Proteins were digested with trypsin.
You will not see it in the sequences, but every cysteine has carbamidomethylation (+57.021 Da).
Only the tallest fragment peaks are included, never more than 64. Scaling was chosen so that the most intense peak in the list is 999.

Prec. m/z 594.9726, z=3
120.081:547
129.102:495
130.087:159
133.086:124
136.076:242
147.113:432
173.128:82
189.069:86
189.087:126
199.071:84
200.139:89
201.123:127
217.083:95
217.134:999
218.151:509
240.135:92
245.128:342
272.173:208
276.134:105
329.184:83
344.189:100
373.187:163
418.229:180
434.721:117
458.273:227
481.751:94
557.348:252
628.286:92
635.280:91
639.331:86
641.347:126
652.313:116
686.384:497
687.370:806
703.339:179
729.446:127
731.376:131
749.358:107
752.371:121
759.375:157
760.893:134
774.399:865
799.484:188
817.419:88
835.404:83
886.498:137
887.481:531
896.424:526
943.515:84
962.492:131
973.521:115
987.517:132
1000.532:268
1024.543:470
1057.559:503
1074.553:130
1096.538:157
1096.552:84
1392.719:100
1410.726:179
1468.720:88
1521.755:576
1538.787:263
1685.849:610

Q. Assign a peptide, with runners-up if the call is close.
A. PFQESGLHLSPTAAEAK
Assignment confidence: 99%

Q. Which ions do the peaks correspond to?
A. imm F 120.08, y1-H2O 129.10, y1-NH3 130.09, y1 147.11, internal ES-CO 189.09, internal ES-H2O 199.07, y2-H2O 200.14, y2-NH3 201.12, internal ES 217.08, a2 217.13, y2 218.15, b2 245.13, internal FQ 276.13, y3-H2O 329.18, y7 2+ 344.19, b3 373.19, y4 418.23, y13 2+ 641.35, y7 687.37, a7 731.38, b7 759.38, y15-H2O 2+ 760.89, y8 774.40, y9 887.48, b8 896.42, y10 1024.54, b10 1096.54, y14-H2O 1392.72, y14 1410.73, y15-NH3 1521.76, y15 1538.79, y16 1685.85